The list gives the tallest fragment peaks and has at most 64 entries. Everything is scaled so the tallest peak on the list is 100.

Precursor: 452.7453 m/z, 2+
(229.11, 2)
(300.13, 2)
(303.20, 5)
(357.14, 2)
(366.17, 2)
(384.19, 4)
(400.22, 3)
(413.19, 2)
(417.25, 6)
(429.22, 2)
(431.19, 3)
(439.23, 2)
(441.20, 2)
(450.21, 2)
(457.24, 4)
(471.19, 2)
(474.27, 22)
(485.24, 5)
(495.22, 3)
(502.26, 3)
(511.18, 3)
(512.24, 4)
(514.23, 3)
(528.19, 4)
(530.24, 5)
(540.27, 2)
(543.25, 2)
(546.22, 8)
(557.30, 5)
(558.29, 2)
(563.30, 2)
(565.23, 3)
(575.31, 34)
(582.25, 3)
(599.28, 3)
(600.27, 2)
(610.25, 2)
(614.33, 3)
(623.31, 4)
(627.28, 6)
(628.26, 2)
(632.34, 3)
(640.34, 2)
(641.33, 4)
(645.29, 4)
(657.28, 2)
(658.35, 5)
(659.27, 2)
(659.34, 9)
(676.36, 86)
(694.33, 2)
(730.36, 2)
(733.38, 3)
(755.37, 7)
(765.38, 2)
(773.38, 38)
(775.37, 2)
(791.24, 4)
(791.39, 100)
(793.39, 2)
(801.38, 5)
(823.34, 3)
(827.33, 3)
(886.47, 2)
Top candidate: IDTTGNGVK (90%)
Molecular formula: C37H65N11O15
Theoretical neutral mass: 903.4662 Da
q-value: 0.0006
Protein match: Dihydrolipoyl dehydrogenase (SAMN05444388_102205, A0A1M5IQ39)
Position in protein: 238-246
Protein's organism: Flavobacterium johnsoniae
Observed mass: 903.476 Da
Order not fixed by the main ion series: G7-K9
Ion assignments:
791.39 y8
676.36 y7
773.38 y8-H2O
575.31 y6
474.27 y5
659.34 y7-NH3
417.25 y4
658.35 y7-H2O
303.20 y3
557.30 y6-H2O
457.24 y5-NH3
400.22 y4-NH3
558.29 y6-NH3

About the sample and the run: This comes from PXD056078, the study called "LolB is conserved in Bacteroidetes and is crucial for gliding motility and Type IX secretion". Species sampled: Flavobacterium johnsoniae. The proteins had been digested by trypsin. The mass spectrometer was timsTOF Pro.